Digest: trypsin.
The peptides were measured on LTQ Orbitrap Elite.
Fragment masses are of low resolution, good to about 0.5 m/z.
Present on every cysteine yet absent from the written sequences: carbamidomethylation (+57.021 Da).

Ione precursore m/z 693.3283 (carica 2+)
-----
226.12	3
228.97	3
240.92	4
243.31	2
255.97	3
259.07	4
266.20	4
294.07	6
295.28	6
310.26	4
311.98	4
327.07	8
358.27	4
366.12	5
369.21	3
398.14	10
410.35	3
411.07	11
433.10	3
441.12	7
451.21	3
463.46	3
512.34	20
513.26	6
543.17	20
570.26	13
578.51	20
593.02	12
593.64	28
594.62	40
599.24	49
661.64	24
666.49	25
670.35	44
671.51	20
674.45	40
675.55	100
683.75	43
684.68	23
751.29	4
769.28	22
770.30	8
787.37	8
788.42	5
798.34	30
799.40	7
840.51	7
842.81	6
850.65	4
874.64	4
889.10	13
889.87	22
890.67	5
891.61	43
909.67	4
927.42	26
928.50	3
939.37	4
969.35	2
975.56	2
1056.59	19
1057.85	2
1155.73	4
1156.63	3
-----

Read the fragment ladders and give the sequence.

The precursor m/z of 693.3283 at charge 2+ translates to a neutral mass of 1384.642 Da.

y series, read from the C-terminus, beginning at water plus a proton (19.018):
y2 310.26: +291.24 = a gap (could be C(+57.02) + M, or K/Q + Y, in either order)
y3 411.07: +100.81 = T
y4 512.34: +101.27 = T
y5 599.24: +86.90 = S
y6 670.35: +71.11 = A
y7 798.34: +127.99 = K/Q
y8 927.42: +129.08 = E
y9 1056.59: +129.17 = E
y10 1155.73: +99.14 = V
From the final y ion to the whole peptide (MH+): 229.92 = a gap (could be D + D, or E + T, or M + V, in either order)

b series, read from the N-terminus, beginning at a proton (1.007):
b? 787.37: +786.36 = a gap, left open
b? 975.56: +188.19 = a gap (could be G + M, or S + T, in either order)
Delta mass, final b ion to full peptide (MH+ minus water): 392.08 = a gap, left open

That gives (229.92 Da)VEE(K/Q)ASTT(291.24 Da); these steps do not settle the rest.

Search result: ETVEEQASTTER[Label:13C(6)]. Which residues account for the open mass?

ET accounts for the 229.92 gap (calc. 230.090).
ER[Label:13C(6)] accounts for the 291.24 gap (calc. 291.164).
Calculated mass 1384.641 Da; observed 1384.642 Da.

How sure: 99%
Fragment annotation:
y2 310.26
y3 411.07
b4-H2O 441.12
y4 512.34
y4 13C 513.26
b5-H2O 570.26
y10(2+) 578.51
y5 599.24
y6 670.35
y6 13C 671.51
b7-H2O 769.28
b7 787.37
b7 13C 788.42
y7 798.34
y7 13C 799.40
y8 927.42
y8 13C 928.50
b9 975.56
y9 1056.59
y10 1155.73
y10 13C 1156.63